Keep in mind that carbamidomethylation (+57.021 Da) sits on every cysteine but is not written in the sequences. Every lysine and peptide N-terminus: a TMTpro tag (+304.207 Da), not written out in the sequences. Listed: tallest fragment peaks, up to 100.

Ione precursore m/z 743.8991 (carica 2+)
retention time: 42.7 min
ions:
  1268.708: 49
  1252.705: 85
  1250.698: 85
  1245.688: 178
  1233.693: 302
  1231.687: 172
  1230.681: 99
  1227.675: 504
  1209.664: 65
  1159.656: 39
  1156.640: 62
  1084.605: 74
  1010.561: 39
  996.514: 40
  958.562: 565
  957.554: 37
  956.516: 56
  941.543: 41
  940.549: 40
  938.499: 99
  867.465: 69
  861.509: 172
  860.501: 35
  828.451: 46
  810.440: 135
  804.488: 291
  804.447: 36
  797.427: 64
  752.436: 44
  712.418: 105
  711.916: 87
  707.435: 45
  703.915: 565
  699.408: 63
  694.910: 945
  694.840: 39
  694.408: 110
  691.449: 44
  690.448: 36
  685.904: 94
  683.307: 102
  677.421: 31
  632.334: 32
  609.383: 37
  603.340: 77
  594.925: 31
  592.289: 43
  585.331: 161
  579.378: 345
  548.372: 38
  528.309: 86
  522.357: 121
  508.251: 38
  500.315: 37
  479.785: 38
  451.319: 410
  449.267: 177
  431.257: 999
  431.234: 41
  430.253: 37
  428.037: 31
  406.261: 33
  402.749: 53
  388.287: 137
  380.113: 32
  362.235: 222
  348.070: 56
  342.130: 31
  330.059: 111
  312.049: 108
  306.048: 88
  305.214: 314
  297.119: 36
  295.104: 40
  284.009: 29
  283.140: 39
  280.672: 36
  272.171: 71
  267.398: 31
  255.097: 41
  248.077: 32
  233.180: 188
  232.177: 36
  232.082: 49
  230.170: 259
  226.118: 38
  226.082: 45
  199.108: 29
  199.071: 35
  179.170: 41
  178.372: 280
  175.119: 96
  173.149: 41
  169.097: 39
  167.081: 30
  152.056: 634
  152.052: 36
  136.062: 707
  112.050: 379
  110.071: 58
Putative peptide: GS(ph)PGPQGAK, near certain, 99%
Chemical formula: C49[13C]14H106N13[15N]4O21P
Matched intensity: 40%
Backbone bonds with an ion: 8 of 8
Organism: Mus musculus
Precursor neutral mass: 1485.784 Da
Annotated peaks: y(1) at 451.319, y(2) at 522.357, y(3) at 579.378, y(4) at 707.435, y(5) at 804.488, y(5)++ at 402.749, y(6) at 861.509, y(6)++ at 431.257, y(7) at 958.562, y(7)++ at 479.785, b(1) at 362.235, b(4) at 683.307, y(7)-NH3 at 941.543, b(3)-H3PO4 at 528.309, b(4)-H3PO4 at 585.331, b(6)-H3PO4 at 810.440, b(7)-H3PO4 at 867.465, b(8)-H3PO4 at 938.499, prec-H3PO4++ at 694.910, int(GPQ) at 283.140, int(PGPQGA) at 508.251, whole tag at 305.214

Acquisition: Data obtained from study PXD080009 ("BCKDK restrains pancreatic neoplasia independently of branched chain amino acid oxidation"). The sample under study is from Mus musculus. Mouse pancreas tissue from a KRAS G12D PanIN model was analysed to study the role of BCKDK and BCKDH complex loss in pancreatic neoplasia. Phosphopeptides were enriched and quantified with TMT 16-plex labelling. Experimental condition: material: pancreas tissue; extract: phosphopeptide enrichment (Fe-NTA). The proteins underwent trypsin digestion. The mass spectrometer used was Orbitrap Fusion Lumos, with HCD as the fragmentation method.